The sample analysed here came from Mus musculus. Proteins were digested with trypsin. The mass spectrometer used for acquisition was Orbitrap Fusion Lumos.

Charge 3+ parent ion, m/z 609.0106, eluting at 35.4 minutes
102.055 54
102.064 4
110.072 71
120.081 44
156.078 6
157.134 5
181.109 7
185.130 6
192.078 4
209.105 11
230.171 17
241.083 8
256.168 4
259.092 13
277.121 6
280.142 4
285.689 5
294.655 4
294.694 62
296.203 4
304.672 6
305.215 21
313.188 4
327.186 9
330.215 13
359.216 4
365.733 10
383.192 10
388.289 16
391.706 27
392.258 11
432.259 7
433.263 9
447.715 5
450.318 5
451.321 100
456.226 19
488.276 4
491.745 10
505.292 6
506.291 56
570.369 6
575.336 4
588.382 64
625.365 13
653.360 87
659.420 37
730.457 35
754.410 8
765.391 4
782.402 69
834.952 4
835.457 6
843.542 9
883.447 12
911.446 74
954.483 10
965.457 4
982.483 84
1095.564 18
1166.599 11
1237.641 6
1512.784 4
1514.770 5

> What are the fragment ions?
{"451.321": "y(1) +K[+304.2071]", "588.382": "y(2) +H", "294.694": "y(2)^2", "659.420": "y(3) +A", "330.215": "y(3)^2", "730.457": "y(4) +A", "365.733": "y(4)^2", "843.542": "y(5) +L", "506.291": "b(2) +[+304.2071]-SN", "653.360": "b(3) +F", "782.402": "b(4) +E", "911.446": "b(5) +E", "982.483": "b(6) +A", "1095.564": "b(7) +L", "1166.599": "b(8) +A", "1237.641": "b(9) +A", "570.369": "y(2)-18", "488.276": "b(2)-18", "965.457": "b(6)-17", "625.365": "a(3)", "754.410": "a(4)", "883.447": "a(5)", "954.483": "a(6)", "157.134": "internal AL-28", "181.109": "internal AH-28", "185.130": "internal AL", "209.105": "internal AH", "241.083": "internal EE-18", "256.168": "internal ALA", "259.092": "internal EE", "277.121": "internal FE", "280.142": "internal AAH", "102.055": "imm. E", "110.072": "imm. H", "120.081": "imm. F", "305.215": "tag ion"}

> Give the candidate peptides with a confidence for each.
[+304.2071]-SNFEEALAAHK[+304.2071]
Estimated confidence: 99%